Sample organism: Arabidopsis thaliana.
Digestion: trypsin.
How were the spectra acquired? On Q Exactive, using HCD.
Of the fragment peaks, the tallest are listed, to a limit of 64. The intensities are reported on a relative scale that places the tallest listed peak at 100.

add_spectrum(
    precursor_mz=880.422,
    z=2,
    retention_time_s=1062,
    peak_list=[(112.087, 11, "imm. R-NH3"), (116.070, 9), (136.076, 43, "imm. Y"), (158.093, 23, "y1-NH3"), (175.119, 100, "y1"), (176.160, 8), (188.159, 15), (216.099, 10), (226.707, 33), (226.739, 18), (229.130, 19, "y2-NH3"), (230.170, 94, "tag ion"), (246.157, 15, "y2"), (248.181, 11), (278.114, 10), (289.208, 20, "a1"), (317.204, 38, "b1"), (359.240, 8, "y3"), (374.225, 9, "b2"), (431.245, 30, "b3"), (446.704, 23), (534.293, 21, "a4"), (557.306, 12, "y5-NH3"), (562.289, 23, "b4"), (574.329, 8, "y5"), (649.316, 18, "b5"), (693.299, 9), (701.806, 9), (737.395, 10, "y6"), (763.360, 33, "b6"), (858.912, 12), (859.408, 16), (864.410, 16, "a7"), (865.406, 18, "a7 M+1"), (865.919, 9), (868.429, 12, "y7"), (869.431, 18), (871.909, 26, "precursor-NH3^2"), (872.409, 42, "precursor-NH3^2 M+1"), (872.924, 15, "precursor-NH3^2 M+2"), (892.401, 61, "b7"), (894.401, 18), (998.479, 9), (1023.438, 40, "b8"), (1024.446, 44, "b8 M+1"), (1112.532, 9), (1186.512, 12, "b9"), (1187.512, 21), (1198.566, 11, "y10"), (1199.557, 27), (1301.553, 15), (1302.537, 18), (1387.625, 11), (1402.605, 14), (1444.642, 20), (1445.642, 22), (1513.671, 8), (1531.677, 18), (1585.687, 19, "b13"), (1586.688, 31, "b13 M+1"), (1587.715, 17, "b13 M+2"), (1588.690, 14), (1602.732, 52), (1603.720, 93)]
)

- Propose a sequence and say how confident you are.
  (tmt)-SGGMSNEMYNTIAR (confidence 90%)